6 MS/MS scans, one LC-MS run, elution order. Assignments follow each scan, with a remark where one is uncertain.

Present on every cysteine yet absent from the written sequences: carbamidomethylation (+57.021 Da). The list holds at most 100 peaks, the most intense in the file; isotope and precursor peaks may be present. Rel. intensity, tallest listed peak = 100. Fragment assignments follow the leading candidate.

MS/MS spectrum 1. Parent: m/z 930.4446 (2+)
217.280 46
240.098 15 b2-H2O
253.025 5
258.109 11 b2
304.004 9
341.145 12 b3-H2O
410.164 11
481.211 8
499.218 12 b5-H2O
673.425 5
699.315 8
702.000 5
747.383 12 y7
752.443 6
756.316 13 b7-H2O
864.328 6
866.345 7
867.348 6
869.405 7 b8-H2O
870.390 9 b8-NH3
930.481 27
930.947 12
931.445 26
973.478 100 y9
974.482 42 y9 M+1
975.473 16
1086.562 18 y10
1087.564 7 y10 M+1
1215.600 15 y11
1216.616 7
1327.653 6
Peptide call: EQTSAQELPEGGMQVQK [0.90]
Molecular formula: C76H126N22O30S
Species: Bos taurus
Precursor neutral mass: 1858.875 Da

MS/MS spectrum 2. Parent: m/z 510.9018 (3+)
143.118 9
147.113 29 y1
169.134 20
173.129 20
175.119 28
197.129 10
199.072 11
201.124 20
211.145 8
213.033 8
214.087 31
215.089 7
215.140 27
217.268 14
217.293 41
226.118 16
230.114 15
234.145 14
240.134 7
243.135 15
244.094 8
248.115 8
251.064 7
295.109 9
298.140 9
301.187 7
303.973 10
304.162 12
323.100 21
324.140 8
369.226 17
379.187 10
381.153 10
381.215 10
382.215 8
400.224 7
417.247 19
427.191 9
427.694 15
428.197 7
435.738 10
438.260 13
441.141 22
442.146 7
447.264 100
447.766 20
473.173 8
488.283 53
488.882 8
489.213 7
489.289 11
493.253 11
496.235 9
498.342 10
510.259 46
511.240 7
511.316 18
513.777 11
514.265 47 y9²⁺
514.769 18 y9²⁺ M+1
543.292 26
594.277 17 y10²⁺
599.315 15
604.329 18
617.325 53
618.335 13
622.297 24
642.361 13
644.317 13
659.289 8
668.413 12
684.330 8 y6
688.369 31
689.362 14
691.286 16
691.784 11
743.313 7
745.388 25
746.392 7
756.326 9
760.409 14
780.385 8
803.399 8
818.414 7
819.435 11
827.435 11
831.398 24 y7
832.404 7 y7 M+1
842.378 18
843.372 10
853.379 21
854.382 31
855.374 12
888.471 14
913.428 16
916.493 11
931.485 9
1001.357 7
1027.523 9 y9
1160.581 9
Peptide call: EDVCPVFDHSPTK [0.90]
Molecular formula: C66H99N17O23S
Species: Bos taurus
Precursor neutral mass: 1529.684 Da
Likely co-fragmented peptide: VGGHAAEYGAEALER (3+, m/z 510.58): y1 175.119, y2 304.162, y3 417.247, y4 488.283, b6 493.253, y5 617.325, b7 622.297, b9 842.378

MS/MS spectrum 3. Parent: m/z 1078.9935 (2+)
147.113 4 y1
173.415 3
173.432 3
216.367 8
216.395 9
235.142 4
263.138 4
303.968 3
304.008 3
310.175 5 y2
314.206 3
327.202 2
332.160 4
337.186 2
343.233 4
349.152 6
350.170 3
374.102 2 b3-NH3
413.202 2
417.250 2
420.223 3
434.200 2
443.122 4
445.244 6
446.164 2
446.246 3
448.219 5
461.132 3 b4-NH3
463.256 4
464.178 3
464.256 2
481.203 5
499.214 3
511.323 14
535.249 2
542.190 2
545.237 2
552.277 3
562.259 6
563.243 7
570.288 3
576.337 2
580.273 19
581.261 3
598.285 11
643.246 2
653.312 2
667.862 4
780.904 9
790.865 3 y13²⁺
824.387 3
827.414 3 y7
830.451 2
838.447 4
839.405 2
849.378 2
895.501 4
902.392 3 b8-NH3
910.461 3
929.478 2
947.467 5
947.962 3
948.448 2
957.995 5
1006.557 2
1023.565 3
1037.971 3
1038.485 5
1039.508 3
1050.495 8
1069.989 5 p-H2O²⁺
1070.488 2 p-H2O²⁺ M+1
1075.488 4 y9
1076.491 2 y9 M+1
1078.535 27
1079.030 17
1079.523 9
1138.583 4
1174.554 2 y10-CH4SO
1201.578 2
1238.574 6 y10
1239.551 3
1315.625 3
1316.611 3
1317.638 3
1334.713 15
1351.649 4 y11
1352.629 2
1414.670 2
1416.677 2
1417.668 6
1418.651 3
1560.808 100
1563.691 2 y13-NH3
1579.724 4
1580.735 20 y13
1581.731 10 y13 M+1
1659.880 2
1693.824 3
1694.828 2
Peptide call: QM[+15.9949]DSVTQLYTM[+15.9949]TSSLEYK [0.90]
Molecular formula: C91H145N21O35S2
Species: Bos taurus
Precursor neutral mass: 2155.972 Da

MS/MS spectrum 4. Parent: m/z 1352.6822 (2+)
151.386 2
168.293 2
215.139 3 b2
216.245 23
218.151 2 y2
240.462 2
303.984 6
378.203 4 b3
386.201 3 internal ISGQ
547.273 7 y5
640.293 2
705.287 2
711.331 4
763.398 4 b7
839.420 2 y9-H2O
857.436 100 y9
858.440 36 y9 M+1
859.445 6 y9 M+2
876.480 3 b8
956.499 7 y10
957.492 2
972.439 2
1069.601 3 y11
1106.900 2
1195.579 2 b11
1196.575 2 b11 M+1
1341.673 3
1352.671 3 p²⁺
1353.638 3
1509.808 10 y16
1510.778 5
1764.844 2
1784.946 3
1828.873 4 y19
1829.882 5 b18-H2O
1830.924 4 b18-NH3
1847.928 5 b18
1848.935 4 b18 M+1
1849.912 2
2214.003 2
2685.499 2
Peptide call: TIYISGQLGM[+15.9949]DPASGQLVPGGVAEEAK [0.90]
Molecular formula: C117H190N30O41S
Species: Bos taurus
Precursor neutral mass: 2703.350 Da

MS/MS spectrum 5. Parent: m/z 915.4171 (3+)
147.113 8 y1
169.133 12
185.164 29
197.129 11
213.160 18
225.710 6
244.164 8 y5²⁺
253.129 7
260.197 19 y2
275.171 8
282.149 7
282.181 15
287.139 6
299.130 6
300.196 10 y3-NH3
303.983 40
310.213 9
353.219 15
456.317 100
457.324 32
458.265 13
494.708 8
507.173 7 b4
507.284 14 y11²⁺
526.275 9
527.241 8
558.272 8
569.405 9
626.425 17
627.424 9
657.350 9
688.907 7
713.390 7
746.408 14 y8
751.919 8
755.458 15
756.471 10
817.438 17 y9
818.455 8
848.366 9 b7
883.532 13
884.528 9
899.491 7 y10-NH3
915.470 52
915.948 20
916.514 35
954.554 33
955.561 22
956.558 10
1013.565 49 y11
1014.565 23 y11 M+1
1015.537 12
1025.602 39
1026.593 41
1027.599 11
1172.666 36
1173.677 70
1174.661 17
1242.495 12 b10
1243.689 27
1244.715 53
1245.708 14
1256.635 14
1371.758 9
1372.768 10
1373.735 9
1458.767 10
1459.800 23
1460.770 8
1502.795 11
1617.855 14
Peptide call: M[+15.9949]TEEPLMCAYCVTEPVAGSDVAGIK [0.70] / MTEEPLM[+15.9949]CAYCVTEPVAGSDVAGIK [0.20]
Species: Bos taurus
Precursor neutral mass: 2743.229 Da
Likely co-fragmented peptide: VISASQAFAAQEGLPVLK (2+, m/z 915.01): b2 213.160, y4 456.317, b5 458.265, y5 569.405, y6 626.425, y10 1025.602, y11 1172.666, y13 1371.758

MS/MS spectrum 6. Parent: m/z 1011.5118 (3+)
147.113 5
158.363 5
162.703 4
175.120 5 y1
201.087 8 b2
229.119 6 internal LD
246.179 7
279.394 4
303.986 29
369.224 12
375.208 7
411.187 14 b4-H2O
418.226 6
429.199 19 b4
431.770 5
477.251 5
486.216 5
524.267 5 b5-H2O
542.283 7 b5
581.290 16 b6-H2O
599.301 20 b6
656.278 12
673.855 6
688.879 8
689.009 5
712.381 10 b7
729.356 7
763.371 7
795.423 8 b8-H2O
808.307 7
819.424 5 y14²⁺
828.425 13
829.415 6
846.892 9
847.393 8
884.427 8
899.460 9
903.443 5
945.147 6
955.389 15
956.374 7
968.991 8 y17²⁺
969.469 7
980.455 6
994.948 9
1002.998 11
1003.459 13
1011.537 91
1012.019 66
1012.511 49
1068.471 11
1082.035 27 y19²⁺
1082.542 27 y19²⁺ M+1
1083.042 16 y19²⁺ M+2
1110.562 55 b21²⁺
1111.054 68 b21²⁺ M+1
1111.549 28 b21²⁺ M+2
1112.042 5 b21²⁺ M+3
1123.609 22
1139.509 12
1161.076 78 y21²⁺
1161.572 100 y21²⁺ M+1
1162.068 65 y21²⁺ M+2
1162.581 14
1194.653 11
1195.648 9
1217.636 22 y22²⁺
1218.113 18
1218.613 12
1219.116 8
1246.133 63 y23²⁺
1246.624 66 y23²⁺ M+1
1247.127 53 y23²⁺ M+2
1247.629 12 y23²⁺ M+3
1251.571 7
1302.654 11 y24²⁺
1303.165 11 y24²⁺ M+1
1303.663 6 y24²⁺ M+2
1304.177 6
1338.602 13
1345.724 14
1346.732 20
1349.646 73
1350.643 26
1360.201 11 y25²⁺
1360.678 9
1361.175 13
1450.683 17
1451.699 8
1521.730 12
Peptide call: EALDLGITGPEGIEISRPEELEAEATHR [0.90]
Molecular formula: C129H210N36O48
Species: Bos taurus
Precursor neutral mass: 3031.514 Da
Likely co-fragmented peptide: VGQGCATPLALFCDDGDVK (2+, m/z 1011.97): y1 147.113, b9 884.427, y8 955.389, y9 1068.471, y10 1139.509, y12 1349.646, y13 1450.683, y14 1521.730

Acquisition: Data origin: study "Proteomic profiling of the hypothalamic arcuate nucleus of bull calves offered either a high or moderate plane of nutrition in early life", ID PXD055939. In terms of species, the sample is from Bos taurus. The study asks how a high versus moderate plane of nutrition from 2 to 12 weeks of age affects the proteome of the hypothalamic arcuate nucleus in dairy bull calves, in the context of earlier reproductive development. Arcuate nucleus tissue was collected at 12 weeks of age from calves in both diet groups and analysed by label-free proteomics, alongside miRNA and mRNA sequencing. Conditions of this sample: material: hypothalamic arcuate nucleus. The protease here was trypsin. The mass spectrometer used was Q Exactive HF, with HCD as the fragmentation method.